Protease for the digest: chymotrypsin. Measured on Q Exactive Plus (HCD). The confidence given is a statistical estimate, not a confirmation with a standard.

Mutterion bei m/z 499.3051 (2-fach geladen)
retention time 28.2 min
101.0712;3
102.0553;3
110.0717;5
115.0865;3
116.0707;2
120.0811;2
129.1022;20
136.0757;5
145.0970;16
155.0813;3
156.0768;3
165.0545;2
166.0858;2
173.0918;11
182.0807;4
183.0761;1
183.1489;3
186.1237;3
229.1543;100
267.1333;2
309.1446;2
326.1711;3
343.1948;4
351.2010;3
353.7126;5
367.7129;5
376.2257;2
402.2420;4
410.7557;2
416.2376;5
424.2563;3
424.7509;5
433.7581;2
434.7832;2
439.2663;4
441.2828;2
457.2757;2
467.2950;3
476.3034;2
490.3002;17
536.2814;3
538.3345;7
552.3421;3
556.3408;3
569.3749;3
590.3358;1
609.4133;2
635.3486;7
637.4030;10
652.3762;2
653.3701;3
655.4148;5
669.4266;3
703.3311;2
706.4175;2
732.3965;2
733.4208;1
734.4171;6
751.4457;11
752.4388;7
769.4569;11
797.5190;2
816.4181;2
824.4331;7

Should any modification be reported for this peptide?
Nope.

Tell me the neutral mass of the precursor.
(m/z − 1.00728) × 2 = 996.596 Da.

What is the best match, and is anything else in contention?
EAKKVVNPL (0.99)

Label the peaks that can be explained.
102.0553 → a1
173.0918 → a2
183.0761 → b2-H2O
229.1543 → y2
326.1711 → y3-NH3
343.1948 → y3
376.2257 → b7-H2O++
424.2563 → y4-H2O
424.7509 → b8-H2O++
433.7581 → b8++
434.7832 → y8++
439.2663 → b4-H2O
441.2828 → int. KVVN
457.2757 → b4
490.3002 → parent-H2O++
538.3345 → b5-H2O
556.3408 → b5
637.4030 → b6-H2O
655.4148 → b6
669.4266 → y6
751.4457 → b7-H2O
752.4388 → b7-NH3
769.4569 → b7
797.5190 → y7

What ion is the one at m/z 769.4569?
The peak at m/z 769.4569 is the ion b7, which here means the first 7 residues (EAKKVVN), charge 1+.

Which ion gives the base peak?
Ion y2 is the peak at m/z 229.1543: the last 2 residues (PL), charge 1+.

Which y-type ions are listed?
y2, y3, y6, y7 and y8.